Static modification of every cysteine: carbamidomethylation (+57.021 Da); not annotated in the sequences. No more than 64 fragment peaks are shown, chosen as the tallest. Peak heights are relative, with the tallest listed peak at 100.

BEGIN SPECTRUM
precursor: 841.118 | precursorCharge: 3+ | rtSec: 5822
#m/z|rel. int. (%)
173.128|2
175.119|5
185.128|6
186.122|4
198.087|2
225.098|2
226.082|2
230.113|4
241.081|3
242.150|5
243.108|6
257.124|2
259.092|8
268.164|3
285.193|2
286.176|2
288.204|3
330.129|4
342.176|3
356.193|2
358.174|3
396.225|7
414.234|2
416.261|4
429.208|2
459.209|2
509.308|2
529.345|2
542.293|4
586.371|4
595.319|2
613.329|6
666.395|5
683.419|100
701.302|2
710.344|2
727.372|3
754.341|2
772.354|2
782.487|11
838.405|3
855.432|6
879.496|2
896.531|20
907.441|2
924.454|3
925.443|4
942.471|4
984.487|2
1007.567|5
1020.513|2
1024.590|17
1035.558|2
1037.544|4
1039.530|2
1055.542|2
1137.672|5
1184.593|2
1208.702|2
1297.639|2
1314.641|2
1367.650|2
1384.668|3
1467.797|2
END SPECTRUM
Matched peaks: y1 +R (175.119) | y2 +I (288.204) | y3 +Q (416.261) | y4 +L (529.345) | y5 +G (586.371) | y6 +P (683.419) | y7 +V (782.487) | y8 +N (896.531) | y9 +Q (1024.590) | y10 +L (1137.672) | y11 +A (1208.702) | b2 +AL (185.128) | b3 +T (286.176) | b4 +Q (414.234) | b5 +Q (542.293) | b6 +A (613.329) | b7 +N (727.372) | b8 +Q (855.432) | b9 +S (942.471) | b10 +I (1055.542) | b11 +E (1184.593) | b13 +EA (1384.668) | y6-NH3 (666.395) | y8-NH3 (879.496) | y9-NH3 (1007.567) | b3-H2O (268.164) | b4-H2O (396.225) | b6-H2O (595.319) | b7-NH3 (710.344) | b8-NH3 (838.405) | b9-H2O (924.454) | b9-NH3 (925.443) | b10-H2O (1037.544) | b13-NH3 (1367.650) | int(TQ) (230.113) | int(EE-H2O) (241.081) | int(LQ) (242.150) | int(NQ) (243.108) | int(QQ) (257.124) | int(EE) (259.092) | int(EEA) (330.129) | int(QNV) (342.176) | int(LQN) (356.193) | int(TQQ) (358.174) | int(TQQA) (429.208) | int(SIEE) (459.209) | int(PGLQI) (509.308)
Likeliest peptide: ALTQQANQSIEEALQNVPGLQIR (prob. 99%)
Modifications: none; Elemental formula: C107H181N33O37; Cleavages seen: 21 of 22; Observed mass: 2520.332 Da

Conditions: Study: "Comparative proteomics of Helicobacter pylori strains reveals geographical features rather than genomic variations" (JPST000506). Conditions of this sample: organism: Helicobacter pylori. Protease: trypsin.